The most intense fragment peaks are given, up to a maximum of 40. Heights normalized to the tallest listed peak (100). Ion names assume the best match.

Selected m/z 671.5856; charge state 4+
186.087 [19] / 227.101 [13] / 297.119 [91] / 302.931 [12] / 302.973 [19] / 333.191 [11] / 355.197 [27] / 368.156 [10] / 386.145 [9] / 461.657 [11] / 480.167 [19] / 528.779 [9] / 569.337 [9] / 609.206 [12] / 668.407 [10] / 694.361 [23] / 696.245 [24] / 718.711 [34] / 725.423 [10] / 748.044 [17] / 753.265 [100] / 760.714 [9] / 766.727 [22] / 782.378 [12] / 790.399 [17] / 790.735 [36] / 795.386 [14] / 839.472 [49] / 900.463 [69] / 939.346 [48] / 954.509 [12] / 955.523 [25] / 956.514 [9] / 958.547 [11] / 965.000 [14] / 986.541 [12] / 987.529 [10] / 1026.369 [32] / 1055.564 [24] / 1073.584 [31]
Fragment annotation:
ion	m/z
y2 +WK	333.191
y11(2+)	694.361
y13(2+) +SD	795.386
y15(2+) +PL	900.463
y18(3+) +PEK	718.711
y20(3+) +GS	766.727
y21(3+) +A	790.399
b3-H2O	297.119
b4-H2O	368.156
int. PEK	355.197
y21(3+) isotope	790.735
Possible identities:
1. EGQAGSPEKPLSDLGRLSYMAYWK - strong
PTMs: none; Calculated monoisotopic mass: 2682.3112 Da; Precursor error: +0.8 ppm; Protein match: Histone acetyltransferase KAT6A (KAT6A, Q92794); Protein positions: 673-696; Stretches of unproven order: E1-Q3, G5-S6, P7-K9, P10-L11, S12-D13, L14-Y22, W23-K24

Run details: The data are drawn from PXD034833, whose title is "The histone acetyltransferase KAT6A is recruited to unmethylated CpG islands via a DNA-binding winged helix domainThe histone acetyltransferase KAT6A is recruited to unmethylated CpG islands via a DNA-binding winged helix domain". The analysed material came from Homo sapiens. The proteins were cleaved with trypsin. The instrument was Q Exactive HF, and the fragmentation method was HCD.